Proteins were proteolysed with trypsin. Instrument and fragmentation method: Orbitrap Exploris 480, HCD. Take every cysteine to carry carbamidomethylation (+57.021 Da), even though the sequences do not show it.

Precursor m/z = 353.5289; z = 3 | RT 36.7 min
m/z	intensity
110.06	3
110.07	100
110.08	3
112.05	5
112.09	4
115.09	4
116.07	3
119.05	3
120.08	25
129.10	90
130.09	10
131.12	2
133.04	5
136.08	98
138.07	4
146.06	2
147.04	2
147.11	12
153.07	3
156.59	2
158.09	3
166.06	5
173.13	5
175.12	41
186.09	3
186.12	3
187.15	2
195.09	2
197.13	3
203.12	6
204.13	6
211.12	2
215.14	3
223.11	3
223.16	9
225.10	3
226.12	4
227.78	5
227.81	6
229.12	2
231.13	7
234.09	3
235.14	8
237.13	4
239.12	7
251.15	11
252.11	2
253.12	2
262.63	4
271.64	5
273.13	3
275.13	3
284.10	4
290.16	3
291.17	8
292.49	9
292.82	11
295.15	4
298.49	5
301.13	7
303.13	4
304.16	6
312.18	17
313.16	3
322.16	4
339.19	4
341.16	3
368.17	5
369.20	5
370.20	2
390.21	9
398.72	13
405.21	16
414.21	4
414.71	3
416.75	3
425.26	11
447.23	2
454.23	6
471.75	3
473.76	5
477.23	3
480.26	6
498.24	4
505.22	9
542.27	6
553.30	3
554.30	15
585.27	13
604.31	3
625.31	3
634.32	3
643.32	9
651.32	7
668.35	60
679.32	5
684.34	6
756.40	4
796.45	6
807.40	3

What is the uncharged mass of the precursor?
That works out to 1057.565 Da: (m/z − 1.00728) × 3.

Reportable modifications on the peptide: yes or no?
No reportable modification.

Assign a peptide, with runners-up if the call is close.
VYKNELHR (0.99)

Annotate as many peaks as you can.
ion	m/z
immonium H	110.07
immonium R-NH3	112.09
immonium Y	136.08
y2(2+)	156.59
y1-NH3	158.09
y1	175.12
internal LH-CO	223.16
a2	235.14
internal LH	251.15
y2-NH3	295.15
y2	312.18
y6-NH3(2+)	390.21
y6(2+)	398.72
y3	425.26
y7-NH3(2+)	471.75
y7(2+)	480.26
y4	554.30
b5	634.32
y5-NH3	651.32
y5	668.35
y6	796.45
Further peaks fit a co-eluting peptide: YHLTHTER/3 at m/z 352.85, with b2 301.13, y2 304.16, y3 405.21, y4 542.27, y5 643.32, y6 756.40